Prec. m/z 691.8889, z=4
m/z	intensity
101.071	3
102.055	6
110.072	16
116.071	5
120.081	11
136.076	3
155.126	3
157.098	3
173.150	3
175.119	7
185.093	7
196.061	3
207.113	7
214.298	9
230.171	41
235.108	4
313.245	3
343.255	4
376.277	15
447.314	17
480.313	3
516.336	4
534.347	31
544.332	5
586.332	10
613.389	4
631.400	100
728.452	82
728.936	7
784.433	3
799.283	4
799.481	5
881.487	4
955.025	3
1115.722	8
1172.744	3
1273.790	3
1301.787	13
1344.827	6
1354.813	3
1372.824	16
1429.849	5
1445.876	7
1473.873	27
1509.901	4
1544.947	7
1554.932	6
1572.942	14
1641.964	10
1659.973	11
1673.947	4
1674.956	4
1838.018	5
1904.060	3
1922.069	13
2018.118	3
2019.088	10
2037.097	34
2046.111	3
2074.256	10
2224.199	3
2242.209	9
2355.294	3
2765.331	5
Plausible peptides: {"ETGK[TMT6plex]LK[TMT6plex]GEATVSFDDPPSAK[TMT6plex]": 0.99}
Theoretical neutral mass: 2763.5263 Da
Mass error: +0.1 ppm
Backbone bonds with an ion: 13 of 19
Protein's organism: Homo sapiens
Measured neutral mass: 2763.526 Da
Interpreted peaks: 102.055: a1+, 120.081: immonium F, 157.098: int. PS-CO, 185.093: int. PS, 207.113: int. SF-CO, 230.171: tag ion, 235.108: int. SF, 376.277: y1+, 447.314: y2+, 516.336: y3-H2O+, 534.347: y3+, 544.332: int. K[TMT6plex]GE, 613.389: y4-H2O+, 631.400: y4+, 728.452: y5+, 1115.722: b6+, 1172.744: b7+, 1273.790: a8+, 1301.787: b8+, 1344.827: a9+, 1354.813: b9-H2O+, 1372.824: b9+, 1445.876: a10+, 1473.873: b10+, 1544.947: a11+, 1554.932: b11-H2O+, 1572.942: b11+, 1641.964: b12-H2O+, 1659.973: b12+, 1904.060: b14-H2O+, 1922.069: b14+, 2019.088: b15-H2O+, 2037.097: b15+

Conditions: The origin of the sample is Homo sapiens. Conditions of this sample: strain: iPSC line with NKX2-1 GFP and SFTPC tdTomato reporters; material: iPSC-derived alveolar epithelial type 2 cells; genotype: doxycycline-inducible KRAS G12D in AAVS1; extract: whole proteome; tmt mix: doxycycline vs vehicle. The digestion used trypsin. Measurements were performed with Q Exactive HF-X as the instrument. Fragments with a clear isotope pattern were recalculated as singly charged ions.